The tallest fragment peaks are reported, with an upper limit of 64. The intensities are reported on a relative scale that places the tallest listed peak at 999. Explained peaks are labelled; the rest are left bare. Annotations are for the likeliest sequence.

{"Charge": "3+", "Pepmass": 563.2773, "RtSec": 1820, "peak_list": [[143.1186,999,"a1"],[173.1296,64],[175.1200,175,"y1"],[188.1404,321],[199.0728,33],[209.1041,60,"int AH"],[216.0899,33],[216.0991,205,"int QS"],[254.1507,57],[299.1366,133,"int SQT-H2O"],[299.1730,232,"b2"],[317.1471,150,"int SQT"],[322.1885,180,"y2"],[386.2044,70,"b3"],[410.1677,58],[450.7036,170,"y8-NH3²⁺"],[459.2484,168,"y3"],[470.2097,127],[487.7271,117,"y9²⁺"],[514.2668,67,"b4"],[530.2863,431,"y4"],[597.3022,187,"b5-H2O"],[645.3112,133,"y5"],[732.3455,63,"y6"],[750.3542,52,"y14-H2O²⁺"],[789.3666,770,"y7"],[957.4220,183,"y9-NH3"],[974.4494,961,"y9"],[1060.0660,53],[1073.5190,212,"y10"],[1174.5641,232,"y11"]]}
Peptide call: (+57.02)-IQSQTVGQGSDAHFR, 75%; or something unlisted, 25%
Neutral mass: 1686.810 Da

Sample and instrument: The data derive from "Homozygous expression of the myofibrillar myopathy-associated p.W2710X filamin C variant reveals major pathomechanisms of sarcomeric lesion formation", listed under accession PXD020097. The material is from Mus musculus. Experimental condition: material: soleus muscle fiber sarcoplasm, laser-microdissected; extract: tryptic digest. Protease used: trypsin. Instrument for these spectra: Q Exactive.